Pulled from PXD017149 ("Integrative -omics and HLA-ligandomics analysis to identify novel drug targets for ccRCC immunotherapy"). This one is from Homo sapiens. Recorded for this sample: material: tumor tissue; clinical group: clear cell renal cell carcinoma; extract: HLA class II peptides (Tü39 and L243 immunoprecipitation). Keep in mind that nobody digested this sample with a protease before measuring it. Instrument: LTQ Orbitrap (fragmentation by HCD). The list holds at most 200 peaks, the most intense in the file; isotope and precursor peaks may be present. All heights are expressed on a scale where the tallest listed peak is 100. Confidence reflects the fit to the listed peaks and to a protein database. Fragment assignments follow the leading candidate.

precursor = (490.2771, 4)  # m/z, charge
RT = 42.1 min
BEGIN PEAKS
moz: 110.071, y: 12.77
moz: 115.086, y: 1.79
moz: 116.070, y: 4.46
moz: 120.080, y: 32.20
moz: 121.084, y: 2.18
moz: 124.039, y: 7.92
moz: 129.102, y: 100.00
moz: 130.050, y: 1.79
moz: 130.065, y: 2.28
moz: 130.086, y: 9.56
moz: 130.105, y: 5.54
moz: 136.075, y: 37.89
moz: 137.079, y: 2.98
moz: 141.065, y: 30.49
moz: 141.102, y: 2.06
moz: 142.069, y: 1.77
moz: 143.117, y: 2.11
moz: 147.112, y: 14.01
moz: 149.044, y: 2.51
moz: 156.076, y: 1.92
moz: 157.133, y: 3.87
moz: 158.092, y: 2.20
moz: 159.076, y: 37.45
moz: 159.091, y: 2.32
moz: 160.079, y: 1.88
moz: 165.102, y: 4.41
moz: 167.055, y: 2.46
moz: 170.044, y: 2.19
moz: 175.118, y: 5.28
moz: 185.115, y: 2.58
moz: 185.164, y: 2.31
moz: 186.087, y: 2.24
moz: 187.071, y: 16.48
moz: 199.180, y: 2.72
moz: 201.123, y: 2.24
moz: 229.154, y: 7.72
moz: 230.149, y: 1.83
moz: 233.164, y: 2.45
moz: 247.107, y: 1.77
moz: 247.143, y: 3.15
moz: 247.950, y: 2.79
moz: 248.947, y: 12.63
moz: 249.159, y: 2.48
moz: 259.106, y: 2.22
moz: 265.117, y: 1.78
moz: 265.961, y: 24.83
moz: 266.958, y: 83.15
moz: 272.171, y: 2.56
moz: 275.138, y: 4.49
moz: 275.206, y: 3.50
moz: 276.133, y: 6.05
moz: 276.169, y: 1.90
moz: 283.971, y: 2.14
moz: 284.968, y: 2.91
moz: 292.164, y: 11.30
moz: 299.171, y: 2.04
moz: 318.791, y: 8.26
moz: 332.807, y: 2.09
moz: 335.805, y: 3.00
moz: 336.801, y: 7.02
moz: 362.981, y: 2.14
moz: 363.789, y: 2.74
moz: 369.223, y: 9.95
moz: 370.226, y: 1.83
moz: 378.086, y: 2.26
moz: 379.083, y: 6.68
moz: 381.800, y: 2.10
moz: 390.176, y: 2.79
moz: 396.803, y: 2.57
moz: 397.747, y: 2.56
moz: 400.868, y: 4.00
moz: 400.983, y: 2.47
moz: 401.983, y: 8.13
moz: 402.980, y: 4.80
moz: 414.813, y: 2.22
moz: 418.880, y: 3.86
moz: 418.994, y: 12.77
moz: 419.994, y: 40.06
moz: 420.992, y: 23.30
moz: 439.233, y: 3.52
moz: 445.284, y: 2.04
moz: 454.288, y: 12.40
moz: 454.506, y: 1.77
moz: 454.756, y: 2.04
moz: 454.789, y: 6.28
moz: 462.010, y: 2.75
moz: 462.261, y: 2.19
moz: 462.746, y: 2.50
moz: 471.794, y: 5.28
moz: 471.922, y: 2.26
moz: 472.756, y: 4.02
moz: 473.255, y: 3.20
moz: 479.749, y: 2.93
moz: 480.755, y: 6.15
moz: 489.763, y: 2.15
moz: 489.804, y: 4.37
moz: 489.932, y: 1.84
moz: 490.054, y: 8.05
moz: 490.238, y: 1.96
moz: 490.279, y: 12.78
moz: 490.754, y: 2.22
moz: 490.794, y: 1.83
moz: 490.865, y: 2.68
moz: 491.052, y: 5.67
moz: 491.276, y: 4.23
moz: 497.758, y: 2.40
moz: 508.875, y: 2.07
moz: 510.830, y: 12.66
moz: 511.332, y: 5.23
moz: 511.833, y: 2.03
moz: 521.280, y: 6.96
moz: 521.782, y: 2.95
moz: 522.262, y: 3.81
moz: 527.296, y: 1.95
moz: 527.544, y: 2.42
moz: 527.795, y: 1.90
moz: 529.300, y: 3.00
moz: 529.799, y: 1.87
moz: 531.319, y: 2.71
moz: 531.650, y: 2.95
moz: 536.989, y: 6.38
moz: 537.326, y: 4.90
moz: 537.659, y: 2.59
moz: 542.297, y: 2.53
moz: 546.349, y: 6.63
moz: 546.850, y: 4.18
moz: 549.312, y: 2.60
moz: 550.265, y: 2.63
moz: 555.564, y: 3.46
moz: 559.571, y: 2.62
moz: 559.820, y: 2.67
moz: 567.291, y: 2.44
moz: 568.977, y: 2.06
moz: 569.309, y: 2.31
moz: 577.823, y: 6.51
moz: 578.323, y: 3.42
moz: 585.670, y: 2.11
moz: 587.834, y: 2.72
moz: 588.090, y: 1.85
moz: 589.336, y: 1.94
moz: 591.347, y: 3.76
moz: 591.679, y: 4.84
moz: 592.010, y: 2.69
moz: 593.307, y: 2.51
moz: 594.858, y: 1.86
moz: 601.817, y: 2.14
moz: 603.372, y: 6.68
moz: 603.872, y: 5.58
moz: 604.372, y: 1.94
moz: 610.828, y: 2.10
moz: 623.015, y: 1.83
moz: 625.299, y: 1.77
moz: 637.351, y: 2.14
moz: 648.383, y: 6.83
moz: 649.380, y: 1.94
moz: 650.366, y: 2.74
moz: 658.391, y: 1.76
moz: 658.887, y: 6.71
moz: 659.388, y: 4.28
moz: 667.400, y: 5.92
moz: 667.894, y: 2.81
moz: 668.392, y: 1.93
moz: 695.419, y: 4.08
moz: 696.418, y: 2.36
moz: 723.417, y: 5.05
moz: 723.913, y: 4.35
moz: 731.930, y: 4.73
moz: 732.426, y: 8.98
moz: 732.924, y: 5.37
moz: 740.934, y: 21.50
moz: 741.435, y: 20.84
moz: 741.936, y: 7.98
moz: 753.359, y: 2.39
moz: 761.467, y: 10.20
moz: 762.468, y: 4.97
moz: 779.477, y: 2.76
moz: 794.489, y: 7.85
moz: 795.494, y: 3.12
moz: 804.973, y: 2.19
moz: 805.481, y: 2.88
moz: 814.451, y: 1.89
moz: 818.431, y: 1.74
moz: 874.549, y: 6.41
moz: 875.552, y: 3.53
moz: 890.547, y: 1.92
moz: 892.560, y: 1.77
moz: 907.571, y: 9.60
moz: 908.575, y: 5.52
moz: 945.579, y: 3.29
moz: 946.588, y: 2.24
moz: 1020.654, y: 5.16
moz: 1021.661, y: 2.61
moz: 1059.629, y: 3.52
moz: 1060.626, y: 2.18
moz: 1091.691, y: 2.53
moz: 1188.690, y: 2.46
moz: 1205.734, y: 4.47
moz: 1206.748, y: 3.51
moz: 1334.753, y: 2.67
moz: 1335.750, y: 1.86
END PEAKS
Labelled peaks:
y1 +K 147.112
y2 +K 275.206
y5 +RYT 695.419
y6 +V 794.489
y6(2+) 397.747
y7 +L 907.571
y7(2+) 454.288
y8 +L 1020.654
y8(2+) 510.830
y9 +A 1091.691
y9(2+) 546.349
y10 +N 1205.734
y10(2+) 603.372
y11(2+) +Q 667.400
y12(2+) +F 740.934
y13(3+) +K 536.989
y14(3+) +Y 591.347
b2 +GE 187.071
b5 +YKF 625.299
b6 +Q 753.359
y1-18 129.102
y1-17 130.086
y7-17 890.547
y7-18(2+) 445.284
y10-17(2+) 594.858
y11-18(2+) 658.391
y11-17(2+) 658.887
y12-18(2+) 731.930
y12-17(2+) 732.426
a2 159.076
parent(4+) 490.279
internal NAL 299.171
internal FQN 390.176
internal YKF 439.233
internal RYTK 549.312
internal YKFQ 567.291
immonium F 120.080
immonium Y 136.075
immonium F M+1 121.084
immonium Y M+1 137.079
a2 M+1 160.079
y7(2+) M+1 454.789
y8(2+) M+1 511.332
y8(2+) M+2 511.833
y13(3+) M+1 537.326
y13(3+) M+2 537.659
y9(2+) M+1 546.850
y14(3+) M+1 591.679
y14(3+) M+2 592.010
y10(2+) M+1 603.872
y10(2+) M+2 604.372
y11-17(2+) M+1 659.388
y5 M+1 696.418
y12-17(2+) M+1 732.924
y12(2+) M+1 741.435
y12(2+) M+2 741.936
y6 M+1 795.494
y7 M+1 908.575
y8 M+1 1021.661
y10 M+1 1206.748
Putative peptide: GEYKFQNALLVRYTKK, confident
Modified residues: none
Elemental formula: C91H144N24O24
Theoretical neutral mass: 1957.0785 Da
Precursor mass error: +0.4 ppm
Share of listed intensity explained: 44%
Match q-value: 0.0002
Source protein: Albumin (ALB, P02768)
Measured neutral mass: 1957.079 Da
Order not fixed by the main ion series: G1-E2, R12-T14